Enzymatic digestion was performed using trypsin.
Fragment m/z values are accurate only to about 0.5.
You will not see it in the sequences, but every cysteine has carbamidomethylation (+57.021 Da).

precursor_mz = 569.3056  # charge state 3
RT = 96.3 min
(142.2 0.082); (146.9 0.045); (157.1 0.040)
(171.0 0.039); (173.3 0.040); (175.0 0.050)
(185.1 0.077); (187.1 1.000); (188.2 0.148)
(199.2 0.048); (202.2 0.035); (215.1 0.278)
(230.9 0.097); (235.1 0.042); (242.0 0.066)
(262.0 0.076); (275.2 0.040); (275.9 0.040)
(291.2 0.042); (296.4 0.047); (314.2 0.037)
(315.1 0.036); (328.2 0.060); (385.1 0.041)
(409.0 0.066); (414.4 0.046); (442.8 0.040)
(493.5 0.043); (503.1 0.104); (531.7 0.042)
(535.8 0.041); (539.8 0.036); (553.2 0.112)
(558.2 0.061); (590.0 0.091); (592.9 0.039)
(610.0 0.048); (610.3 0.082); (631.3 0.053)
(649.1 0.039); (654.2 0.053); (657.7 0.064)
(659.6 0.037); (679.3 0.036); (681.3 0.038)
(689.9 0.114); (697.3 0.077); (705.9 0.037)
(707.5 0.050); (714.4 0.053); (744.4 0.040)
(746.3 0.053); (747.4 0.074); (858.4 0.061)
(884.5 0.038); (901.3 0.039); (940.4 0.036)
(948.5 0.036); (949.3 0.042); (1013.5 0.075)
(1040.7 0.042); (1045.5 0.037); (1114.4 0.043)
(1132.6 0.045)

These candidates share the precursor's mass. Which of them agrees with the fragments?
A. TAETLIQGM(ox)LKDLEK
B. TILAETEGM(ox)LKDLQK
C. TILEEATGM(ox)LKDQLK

Answer B: TILAETEGM(ox)LKDLQK.

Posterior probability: 99%
Assignments: 275.2: y2, 503.1: y4, 631.3: y5, 744.4: y6, 948.5: y8, 590.0: y10²⁺, 689.9: y12²⁺, 215.1: b2, 328.2: b3, 187.1: a2